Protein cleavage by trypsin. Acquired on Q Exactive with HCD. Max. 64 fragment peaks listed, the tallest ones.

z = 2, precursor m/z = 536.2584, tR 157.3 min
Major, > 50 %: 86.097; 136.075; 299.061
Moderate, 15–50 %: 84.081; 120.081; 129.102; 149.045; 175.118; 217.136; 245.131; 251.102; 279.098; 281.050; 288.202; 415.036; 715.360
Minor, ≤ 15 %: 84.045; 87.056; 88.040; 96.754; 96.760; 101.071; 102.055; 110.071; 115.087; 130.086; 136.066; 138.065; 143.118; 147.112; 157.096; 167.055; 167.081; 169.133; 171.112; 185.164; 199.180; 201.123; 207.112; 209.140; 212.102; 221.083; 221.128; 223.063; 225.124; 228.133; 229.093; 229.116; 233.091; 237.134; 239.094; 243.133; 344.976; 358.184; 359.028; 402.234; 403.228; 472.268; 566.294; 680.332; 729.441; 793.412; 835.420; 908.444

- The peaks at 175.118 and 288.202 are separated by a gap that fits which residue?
  The step is 113.084; leucine or isoleucine (L/I) has residue mass 113.084 and matches it.

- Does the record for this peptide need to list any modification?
  No, nothing to report.

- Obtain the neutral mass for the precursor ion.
  (m/z − 1.00728) × 2 = 1070.502 Da.

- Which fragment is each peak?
  y1	175.118
y2	288.202
y3	403.228
y4	566.294
y5	680.332
y6	793.412
y7	908.444
b2	279.098
a2	251.102
imm L/I	86.097
imm N	87.056
imm D	88.040
imm Y	136.075

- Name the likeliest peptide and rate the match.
  - YDLNYDIR (99%)

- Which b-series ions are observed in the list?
  b2.

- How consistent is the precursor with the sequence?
  A theoretical m/z of 536.2589 puts the error at -1.0 ppm.